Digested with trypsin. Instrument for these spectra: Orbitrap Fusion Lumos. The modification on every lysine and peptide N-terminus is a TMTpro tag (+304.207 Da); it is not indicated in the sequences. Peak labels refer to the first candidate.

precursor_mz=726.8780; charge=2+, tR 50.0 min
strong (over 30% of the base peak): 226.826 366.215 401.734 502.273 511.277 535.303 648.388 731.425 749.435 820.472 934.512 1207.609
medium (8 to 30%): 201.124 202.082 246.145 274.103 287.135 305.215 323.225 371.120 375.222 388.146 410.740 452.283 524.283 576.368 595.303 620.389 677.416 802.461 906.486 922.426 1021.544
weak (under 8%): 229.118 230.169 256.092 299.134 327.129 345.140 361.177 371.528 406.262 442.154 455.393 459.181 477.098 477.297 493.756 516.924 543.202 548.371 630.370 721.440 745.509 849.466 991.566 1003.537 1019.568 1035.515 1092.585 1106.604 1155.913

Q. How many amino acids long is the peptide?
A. 11 residues.

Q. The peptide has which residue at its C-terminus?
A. Asparagine (N).

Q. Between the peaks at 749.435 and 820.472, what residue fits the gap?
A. For a gap of 71.037, the match is alanine (A), with residue mass 71.037.

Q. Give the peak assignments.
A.
mz,ion
246.145,y2
406.262,b1
535.303,b2
648.388,b3
749.435,b4
820.472,b5
934.512,b6
1021.544,b7
1092.585,b8
1207.609,b9
229.118,y2-NH3
731.425,b4-H2O
802.461,b5-H2O
1003.537,b7-H2O
620.389,a3
721.440,a4
202.082,internal NS
256.092,internal SAD-H2O
274.103,internal SAD
287.135,internal TAN
388.146,internal NSAD
305.215,intact tag

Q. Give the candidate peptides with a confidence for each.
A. TEITANSADIN
ID confidence: confident

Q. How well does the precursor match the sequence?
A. The mass error is -1.0 ppm, as the calculated m/z is 726.8787.

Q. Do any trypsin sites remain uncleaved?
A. Count: 0.